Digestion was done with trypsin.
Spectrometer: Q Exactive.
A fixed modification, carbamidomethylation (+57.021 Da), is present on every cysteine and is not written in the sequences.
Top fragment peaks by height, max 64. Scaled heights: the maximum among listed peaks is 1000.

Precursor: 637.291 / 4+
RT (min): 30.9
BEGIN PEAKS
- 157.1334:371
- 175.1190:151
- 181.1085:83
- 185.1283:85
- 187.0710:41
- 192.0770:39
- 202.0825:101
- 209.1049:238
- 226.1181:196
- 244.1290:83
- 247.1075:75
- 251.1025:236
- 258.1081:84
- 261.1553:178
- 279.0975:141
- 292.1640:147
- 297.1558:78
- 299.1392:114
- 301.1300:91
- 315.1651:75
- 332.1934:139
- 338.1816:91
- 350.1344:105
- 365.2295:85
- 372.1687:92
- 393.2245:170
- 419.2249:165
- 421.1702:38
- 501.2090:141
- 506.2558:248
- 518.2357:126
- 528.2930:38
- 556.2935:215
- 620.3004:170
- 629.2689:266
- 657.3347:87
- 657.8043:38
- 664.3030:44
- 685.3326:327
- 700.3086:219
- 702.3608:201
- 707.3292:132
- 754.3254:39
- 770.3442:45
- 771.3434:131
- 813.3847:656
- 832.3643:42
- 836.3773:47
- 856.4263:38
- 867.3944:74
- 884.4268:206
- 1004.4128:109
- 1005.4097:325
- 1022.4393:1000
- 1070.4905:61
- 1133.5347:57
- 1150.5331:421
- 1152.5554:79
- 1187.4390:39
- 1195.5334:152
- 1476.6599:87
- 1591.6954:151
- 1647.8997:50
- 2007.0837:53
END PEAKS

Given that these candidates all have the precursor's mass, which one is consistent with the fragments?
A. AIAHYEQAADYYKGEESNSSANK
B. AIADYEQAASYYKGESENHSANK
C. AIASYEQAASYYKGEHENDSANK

A
The counts of b and y ions that match are 19 for A, 5 for B and 5 for C.

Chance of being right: 99%
Assigned peaks:
a2: 157.1334
internal AH-CO: 181.1085
b2: 185.1283
internal AD: 187.0710
internal SN: 202.0825
internal AH: 209.1049
y2-NH3: 244.1290
internal DY-CO: 251.1025
internal EQ: 258.1081
y2: 261.1553
internal DY: 279.0975
internal YK: 292.1640
internal HY: 301.1300
y3-NH3: 315.1651
y3: 332.1934
internal ADY: 350.1344
a4: 365.2295
internal AHY: 372.1687
b4: 393.2245
y4: 419.2249
internal YEQ: 421.1702
internal AHYE: 501.2090
y5: 506.2558
a5: 528.2930
b5: 556.2935
y6: 620.3004
a6: 657.3347
b6: 685.3326
y7: 707.3292
b7: 813.3847
y8: 836.3773
a8: 856.4263
y16^2: 867.3944
b8: 884.4268
y10-NH3: 1005.4097
y10: 1022.4393
b10: 1070.4905
y11: 1150.5331
y13: 1476.6599
y14: 1591.6954